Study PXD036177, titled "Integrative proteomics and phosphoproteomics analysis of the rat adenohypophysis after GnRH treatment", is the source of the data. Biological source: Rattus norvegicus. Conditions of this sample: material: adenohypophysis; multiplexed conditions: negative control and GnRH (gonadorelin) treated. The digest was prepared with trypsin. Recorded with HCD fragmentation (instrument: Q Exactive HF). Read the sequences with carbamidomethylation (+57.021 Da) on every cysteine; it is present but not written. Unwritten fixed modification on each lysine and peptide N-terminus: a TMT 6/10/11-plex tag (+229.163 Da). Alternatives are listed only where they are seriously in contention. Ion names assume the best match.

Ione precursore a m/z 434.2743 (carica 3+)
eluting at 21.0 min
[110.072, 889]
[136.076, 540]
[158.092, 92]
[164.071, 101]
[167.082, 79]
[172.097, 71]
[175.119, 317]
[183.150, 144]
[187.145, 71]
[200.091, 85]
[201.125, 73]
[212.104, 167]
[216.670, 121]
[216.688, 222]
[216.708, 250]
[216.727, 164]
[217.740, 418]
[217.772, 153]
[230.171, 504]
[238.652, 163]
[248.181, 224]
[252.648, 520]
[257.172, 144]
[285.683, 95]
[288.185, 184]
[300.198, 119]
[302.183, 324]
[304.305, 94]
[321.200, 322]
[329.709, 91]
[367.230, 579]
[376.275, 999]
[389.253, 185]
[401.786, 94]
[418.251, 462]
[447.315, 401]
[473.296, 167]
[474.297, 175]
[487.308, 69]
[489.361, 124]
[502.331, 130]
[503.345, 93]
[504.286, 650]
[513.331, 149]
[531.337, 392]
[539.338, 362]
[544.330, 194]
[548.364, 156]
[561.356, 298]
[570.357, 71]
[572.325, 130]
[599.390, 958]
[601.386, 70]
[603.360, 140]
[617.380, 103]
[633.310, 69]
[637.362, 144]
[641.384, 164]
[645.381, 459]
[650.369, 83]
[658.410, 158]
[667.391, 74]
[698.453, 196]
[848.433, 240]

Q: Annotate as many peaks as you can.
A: y1 175.119 | y3 389.253 | y4 502.331 | y5 599.390 | y5 2+ 300.198 | y6 698.453 | b1 367.230 | b2 504.286 | b2 2+ 252.648 | b3 603.360 | b3 2+ 302.183 | y1-NH3 158.092 | imm. H 110.072 | tag ion 230.171

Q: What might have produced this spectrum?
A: HHVVPITLR, probability 99%

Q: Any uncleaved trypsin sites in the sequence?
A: Zero missed sites.

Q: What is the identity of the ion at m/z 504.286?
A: The ion at m/z 504.286 is b2, corresponding to the first 2 residues (HH), charge 1+.

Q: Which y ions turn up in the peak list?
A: y1, y3, y4, y5 and y6.